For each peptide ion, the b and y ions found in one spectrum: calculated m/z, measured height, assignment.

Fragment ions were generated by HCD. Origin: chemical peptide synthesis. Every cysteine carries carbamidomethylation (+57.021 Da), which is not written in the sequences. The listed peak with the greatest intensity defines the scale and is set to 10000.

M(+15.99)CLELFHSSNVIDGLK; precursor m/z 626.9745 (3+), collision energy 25
147.113		2000 (y1)
308.073		4666 (b2)
317.218		3999 (y3)
421.157		3333 (b3)
474.209		2000 (b7(2+))
517.725		1333 (b8(2+))
535.285		3999 (y10(2+))
545.329		1333 (y5)
550.200		667 (b4)
608.820		3333 (y11(2+))
665.362		3333 (y12(2+))
729.883		7998 (y13(2+))
786.425		10000 (y14(2+))
845.473		2000 (y8)
866.440		3333 (y15(2+))
932.505		4666 (y9)
1069.564		1333 (y10)

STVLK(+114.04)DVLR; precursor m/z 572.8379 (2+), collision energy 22
175.119		3501 (y1)
189.087		1700 (b2)
288.155		2700 (b3)
288.203		2400 (y2)
372.722		200 (y5(2+))
387.271		1100 (y3)
401.239		2000 (b4)
429.264		4399 (y6(2+))
478.798		10000 (y7(2+))
502.298		4700 (y4)
529.322		1100 (y8(2+))
643.377		2600 (b5)
744.436		7500 (y5)
758.404		800 (b6)
857.520		7500 (y6)
956.589		2700 (y7)
970.557		3301 (b8)

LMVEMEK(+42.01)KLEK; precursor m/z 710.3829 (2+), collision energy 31
147.113		1801 (y1)
245.132		10000 (b2)
276.155		1100 (y2)
344.200		1500 (b3)
389.239		1300 (y3)
473.243		800 (b4)
474.265		2000 (y7(2+))
517.334		1899 (y4)
538.786		2000 (y8(2+))
588.321		6201 (y9(2+))
604.283		200 (b5)
653.841		3301 (y10(2+))
687.440		2500 (y5)
816.483		3000 (y6)
903.431		300 (b7)
947.523		6401 (y7)
1031.526		500 (b8)
1076.566		8198 (y8)
1144.610		600 (b9)
1175.634		7900 (y9)
1273.653		700 (b10)
1306.675		1000 (y10)

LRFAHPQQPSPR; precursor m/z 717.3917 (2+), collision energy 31
175.119		2400 (y1)
270.192		2300 (b2)
272.172		800 (y2)
425.738		600 (b7(2+))
456.257		2500 (y4)
473.746		1100 (y8(2+))
488.298		600 (b4)
489.767		1801 (b8(2+))
581.809		1000 (b10(2+))
582.799		1801 (y10(2+))
584.315		600 (y5)
625.357		5098 (b5)
809.426		10000 (y7)
850.468		1100 (b7)
946.485		2300 (y8)
978.527		3501 (b8)
1017.522		1899 (y9)
1162.612		800 (b10)
1164.591		4399 (y10)

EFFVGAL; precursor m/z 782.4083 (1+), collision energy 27
260.160		500 (y3)
277.118		2400 (b2)
359.229		3999 (y4)
424.187		10000 (b3)
506.297		2000 (y5)
523.255		4099 (b4)
580.277		1700 (b5)
651.314		7002 (b6)

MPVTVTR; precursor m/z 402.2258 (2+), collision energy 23
229.101		600 (b2)
276.167		200 (y2)
288.179		200 (y5(2+))
328.169		1000 (b3)
336.706		10000 (y6(2+))
375.235		500 (y3)
429.217		100 (b4)
476.283		3201 (y4)
575.351		3101 (y5)
672.404		5898 (y6)

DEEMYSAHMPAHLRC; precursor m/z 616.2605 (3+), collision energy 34
179.048		2600 (y1)
245.077		9902 (b2)
293.150		700 (y4(2+))
335.150		800 (y2)
374.119		4700 (b3)
377.195		800 (y6(2+))
442.715		600 (y7(2+))
448.234		1100 (y3)
505.160		300 (b4)
511.245		1899 (y8(2+))
546.763		900 (y9(2+))
585.293		900 (y4)
590.279		2100 (y10(2+))
656.330		500 (y5)
671.811		2400 (y11(2+))
737.331		1600 (y12(2+))
753.382		10000 (y6)
801.852		1100 (y13(2+))
884.423		2300 (y7)
1021.482		900 (y8)
1092.519		200 (y9)
1179.551		200 (y10)

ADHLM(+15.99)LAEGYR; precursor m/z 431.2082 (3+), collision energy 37
175.119		7100 (y1)
187.071		500 (b2)
292.628		1000 (b5(2+))
324.130		6001 (b3)
338.182		1000 (y2)
395.204		8301 (y3)
437.214		5498 (b4)
524.246		10000 (y4)
559.253		300 (b10(2+))
584.250		8101 (b5)
595.283		3999 (y5)
697.334		1400 (b6)
708.367		700 (y6)

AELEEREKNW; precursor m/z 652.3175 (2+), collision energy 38
201.087		10000 (b2)
205.097		1801 (y1)
314.171		1300 (b3)
319.140		1100 (y2)
443.214		300 (b4)
447.235		400 (y3)
493.251		400 (b8(2+))
495.736		300 (y7(2+))
550.273		1500 (b9(2+))
552.278		700 (y8(2+))
576.278		300 (y4)
728.357		1000 (b6)
732.379		1400 (y5)
857.400		700 (b7)
861.421		3999 (y6)
985.495		4700 (b8)
990.464		5898 (y7)
1099.538		1600 (b9)
1103.548		5801 (y8)
1232.591		400 (y9)

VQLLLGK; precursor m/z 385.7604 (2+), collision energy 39
147.113		3000 (y1)
204.134		10000 (y2)
228.134		2600 (b2)
317.218		6401 (y3)
341.218		400 (b3)
430.302		2100 (y4)
543.386		900 (y5)
671.445		200 (y6)

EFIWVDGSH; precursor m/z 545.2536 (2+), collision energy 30
156.077		3201 (y1)
243.109		900 (y2)
277.118		6299 (b2)
300.130		2600 (y3)
350.656		600 (y6(2+))
390.202		600 (b3)
407.198		600 (y7(2+))
415.157		5498 (y4)
514.226		7598 (y5)
700.305		10000 (y6)
813.389		2800 (y7)

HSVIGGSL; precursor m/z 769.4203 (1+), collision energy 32
219.134		400 (y2)
225.098		9902 (b2)
324.167		10000 (b3)
333.177		400 (y4)
437.251		7202 (b4)
446.261		1100 (y5)
494.272		1700 (b5)
545.329		600 (y6)
551.294		1600 (b6)
638.326		1899 (b7)

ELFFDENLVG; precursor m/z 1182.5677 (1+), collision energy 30
243.134		10000 (b2)
390.202		7500 (b3)
537.271		1200 (b4)
652.298		3101 (b5)
781.340		3601 (b6)
895.383		3301 (b7)
1008.467		4399 (b8)